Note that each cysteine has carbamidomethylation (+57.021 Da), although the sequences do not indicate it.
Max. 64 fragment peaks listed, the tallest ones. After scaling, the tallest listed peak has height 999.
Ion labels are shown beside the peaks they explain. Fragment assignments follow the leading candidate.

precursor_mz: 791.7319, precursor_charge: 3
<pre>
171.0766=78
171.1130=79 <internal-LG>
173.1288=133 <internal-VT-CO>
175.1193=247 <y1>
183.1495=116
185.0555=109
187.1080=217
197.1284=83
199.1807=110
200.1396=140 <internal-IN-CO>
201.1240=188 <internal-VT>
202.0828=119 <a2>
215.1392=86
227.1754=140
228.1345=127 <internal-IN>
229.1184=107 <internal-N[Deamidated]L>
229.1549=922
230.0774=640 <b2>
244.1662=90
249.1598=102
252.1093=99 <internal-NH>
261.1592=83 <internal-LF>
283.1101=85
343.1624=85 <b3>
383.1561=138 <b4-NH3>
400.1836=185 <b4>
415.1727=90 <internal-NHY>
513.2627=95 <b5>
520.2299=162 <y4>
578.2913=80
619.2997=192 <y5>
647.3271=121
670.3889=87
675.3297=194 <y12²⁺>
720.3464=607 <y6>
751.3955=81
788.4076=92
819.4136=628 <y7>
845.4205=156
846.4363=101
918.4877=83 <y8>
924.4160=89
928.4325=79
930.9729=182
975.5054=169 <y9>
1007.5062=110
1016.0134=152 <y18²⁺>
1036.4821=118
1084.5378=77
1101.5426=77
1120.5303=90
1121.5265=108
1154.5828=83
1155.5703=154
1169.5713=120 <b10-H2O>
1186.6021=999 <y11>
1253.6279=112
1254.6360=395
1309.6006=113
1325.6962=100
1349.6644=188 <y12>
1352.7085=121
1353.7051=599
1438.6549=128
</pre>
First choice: NN[Deamidated]LGLFINHYPNGVVTVNCAR
Estimated probability: 75%
Next best: N[Deamidated]NLGLFINHYPNGVVTVNCAR (25%)
Organism: Homo sapiens | Precursor neutral mass: 2372.174 Da

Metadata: The biological source of the sample is Homo sapiens. Recorded for this sample: material: lung tissue; clinical group: adjacent non-malignant lung tissue; method: nanoLC-MS/MS, Q Exactive Plus, data-dependent, label-free. Tandem mass spectra were obtained by HCD.